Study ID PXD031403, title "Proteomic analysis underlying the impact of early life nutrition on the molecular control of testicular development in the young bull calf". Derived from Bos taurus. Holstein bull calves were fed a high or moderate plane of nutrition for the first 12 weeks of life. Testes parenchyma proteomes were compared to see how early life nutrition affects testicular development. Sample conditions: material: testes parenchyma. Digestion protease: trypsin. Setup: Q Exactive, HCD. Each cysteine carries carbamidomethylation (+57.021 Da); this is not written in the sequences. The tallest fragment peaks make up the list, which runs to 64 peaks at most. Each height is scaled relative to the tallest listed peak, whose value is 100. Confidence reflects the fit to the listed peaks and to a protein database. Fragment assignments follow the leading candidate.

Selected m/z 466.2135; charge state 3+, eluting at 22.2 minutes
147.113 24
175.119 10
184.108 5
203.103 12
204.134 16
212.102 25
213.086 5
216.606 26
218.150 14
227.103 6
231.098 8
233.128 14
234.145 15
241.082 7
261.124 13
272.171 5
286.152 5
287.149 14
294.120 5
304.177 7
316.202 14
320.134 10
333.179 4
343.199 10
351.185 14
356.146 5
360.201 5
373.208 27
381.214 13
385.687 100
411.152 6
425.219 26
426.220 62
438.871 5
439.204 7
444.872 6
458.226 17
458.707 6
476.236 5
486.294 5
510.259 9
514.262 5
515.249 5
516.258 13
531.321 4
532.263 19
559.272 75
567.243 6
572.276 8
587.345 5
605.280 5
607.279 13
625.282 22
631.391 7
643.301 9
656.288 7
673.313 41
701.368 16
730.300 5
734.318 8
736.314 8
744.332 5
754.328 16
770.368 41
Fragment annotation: [(147.113, "y(1) +K"), (234.145, "y(2) +S"), (381.214, "y(3) +F"), (510.259, "y(4) +E"), (625.282, "y(5) +D"), (754.328, "y(6) +E"), (343.199, "b(3) +KVD"), (458.226, "b(4) +D"), (515.249, "b(5) +G"), (643.301, "b(6) +Q"), (607.279, "y(5)-H2O"), (736.314, "y(6)-H2O")]
Proposed peptide: KVDDGQEDEFSK (very high, 99%)
PTMs: none
Formula: C58H89N15O25
Error: +2.3 ppm
Intensity explained: 17%
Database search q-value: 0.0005
Precursor neutral mass: 1395.619 Da
Order not fixed by the main ion series: K1-D3